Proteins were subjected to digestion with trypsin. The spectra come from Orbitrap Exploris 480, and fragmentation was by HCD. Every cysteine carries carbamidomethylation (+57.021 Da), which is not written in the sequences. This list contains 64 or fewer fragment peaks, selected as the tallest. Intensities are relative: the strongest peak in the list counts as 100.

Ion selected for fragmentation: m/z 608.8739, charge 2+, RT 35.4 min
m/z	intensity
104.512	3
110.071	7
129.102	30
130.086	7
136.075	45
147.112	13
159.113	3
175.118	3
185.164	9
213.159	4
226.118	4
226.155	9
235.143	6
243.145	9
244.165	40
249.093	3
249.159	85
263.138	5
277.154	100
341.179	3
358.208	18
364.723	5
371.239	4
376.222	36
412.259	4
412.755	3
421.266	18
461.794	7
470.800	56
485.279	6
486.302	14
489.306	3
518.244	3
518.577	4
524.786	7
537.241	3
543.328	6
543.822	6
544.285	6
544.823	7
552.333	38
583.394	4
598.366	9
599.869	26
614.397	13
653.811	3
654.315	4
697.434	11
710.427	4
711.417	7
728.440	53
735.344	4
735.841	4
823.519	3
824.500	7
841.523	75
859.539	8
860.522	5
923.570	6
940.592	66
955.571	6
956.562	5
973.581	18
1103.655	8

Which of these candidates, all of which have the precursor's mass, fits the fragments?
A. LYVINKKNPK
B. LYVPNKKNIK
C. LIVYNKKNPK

The answer is A.

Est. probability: 99%
Fragment matches:
129.102  y1-H2O
130.086  y1-NH3
136.075  Y immonium
147.112  y1
185.164  internal VI-CO
213.159  internal VI
226.155  y2-H2O
235.143  internal YV-CO
243.145  internal NK
244.165  y2
249.159  a2
263.138  internal YV
277.154  b2
341.179  y3-NH3
358.208  y3
364.723  y6 2+
371.239  internal NKK
376.222  b3
412.755  y7-NH3 2+
421.266  y7 2+
470.800  y8 2+
485.279  internal NKKN
486.302  y4
489.306  b4
543.822  y9-NH3 2+
552.333  y9 2+
599.869  parent-H2O 2+
614.397  y5
711.417  y6-NH3
728.440  y6
824.500  y7-NH3
841.523  y7
859.539  b7
923.570  y8-NH3
940.592  y8
955.571  b8-H2O
956.562  b8-NH3
973.581  b8
1103.655  y9